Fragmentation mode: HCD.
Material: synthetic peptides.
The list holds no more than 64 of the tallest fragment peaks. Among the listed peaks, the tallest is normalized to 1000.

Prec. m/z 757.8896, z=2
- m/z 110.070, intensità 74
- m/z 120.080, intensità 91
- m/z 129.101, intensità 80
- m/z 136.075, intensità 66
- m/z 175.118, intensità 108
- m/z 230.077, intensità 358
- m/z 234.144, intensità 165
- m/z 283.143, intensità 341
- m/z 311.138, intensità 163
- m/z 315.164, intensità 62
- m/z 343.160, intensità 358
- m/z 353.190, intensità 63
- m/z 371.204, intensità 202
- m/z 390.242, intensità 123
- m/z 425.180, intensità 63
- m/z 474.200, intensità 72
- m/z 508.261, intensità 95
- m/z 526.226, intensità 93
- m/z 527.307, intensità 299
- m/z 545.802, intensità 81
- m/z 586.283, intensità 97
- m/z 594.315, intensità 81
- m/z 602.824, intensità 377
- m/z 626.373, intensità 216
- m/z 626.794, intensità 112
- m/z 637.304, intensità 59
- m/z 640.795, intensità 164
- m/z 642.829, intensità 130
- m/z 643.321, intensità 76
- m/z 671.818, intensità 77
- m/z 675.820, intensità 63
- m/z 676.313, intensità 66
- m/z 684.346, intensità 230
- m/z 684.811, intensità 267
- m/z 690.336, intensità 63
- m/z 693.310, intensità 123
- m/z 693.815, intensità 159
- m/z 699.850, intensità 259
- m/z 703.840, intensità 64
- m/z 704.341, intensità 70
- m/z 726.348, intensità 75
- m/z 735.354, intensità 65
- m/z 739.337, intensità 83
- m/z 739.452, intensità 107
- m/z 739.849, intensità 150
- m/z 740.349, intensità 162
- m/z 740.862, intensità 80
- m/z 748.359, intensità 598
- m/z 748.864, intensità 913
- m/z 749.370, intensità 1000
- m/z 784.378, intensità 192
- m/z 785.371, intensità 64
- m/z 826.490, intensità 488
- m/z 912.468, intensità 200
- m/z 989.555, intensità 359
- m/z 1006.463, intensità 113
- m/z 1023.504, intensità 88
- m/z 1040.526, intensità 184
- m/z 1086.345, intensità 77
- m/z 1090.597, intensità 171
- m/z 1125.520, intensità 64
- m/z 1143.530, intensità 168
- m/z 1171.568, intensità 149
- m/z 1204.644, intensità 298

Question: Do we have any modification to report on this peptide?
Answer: No, nothing to report.

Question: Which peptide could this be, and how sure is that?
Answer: FYNTYSLVHSKR [99%]

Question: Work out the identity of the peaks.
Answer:
mz,ion
175.118,y1
390.242,y3
527.307,y4
626.373,y5
739.452,y6
826.490,y7
989.555,y8
1090.597,y9
545.802,y9²⁺
1204.644,y10
602.824,y10²⁺
684.346,y11²⁺
311.138,b2
425.180,b3
526.226,b4
1125.520,b9
594.315,y10-NH3²⁺
283.143,a2
749.370,p-NH3²⁺
353.190,internal HSK
110.070,H immonium
120.080,F immonium
136.075,Y immonium

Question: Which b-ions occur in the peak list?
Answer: b2, b3, b4 and b9.

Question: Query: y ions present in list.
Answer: y1, y3, y4, y5, y6, y7, y8, y9, y10 and y11.